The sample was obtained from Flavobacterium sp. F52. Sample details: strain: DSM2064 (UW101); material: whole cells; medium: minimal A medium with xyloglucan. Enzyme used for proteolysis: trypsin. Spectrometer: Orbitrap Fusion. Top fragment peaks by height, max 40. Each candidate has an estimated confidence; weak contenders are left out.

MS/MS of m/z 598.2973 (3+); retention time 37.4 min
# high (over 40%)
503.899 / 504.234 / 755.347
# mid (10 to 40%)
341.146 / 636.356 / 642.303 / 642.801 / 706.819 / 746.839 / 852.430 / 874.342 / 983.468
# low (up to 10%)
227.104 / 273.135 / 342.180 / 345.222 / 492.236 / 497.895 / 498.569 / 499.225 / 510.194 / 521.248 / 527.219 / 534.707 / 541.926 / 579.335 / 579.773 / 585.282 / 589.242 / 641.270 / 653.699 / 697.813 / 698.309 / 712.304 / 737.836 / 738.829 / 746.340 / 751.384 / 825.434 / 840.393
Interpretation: LGIPENWMTDGPHGIR
Chance of being right: 99%
Lower-ranked matches: -
Modifications: none
Precursor mass error: -1.4 ppm
Cleavages seen: 11 of 15
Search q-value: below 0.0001
Residues whose order the peaks leave open: G2-I3, P12-H13, G14-R16
Peak annotations:
ion	m/z
y(13)^2	755.35
y(13)^3 13C	504.23
y(13)^3	503.90
y(6)	636.36
y(8)	852.43
y(9)	983.47
PEN internal	341.15
y(12)^2	706.82
y(13)-17^2	746.84
y(11)^2 13C	642.80
y(11)^2	642.30
y(7)	751.38
y(10)^2	585.28
y(5)	579.34
y(3)	345.22
y(12)-17^2	698.31
PE internal	227.10
y(15)^2	840.39
y(13)-18^2	746.34
y(12)-18^2	697.81
y(9)^2	492.24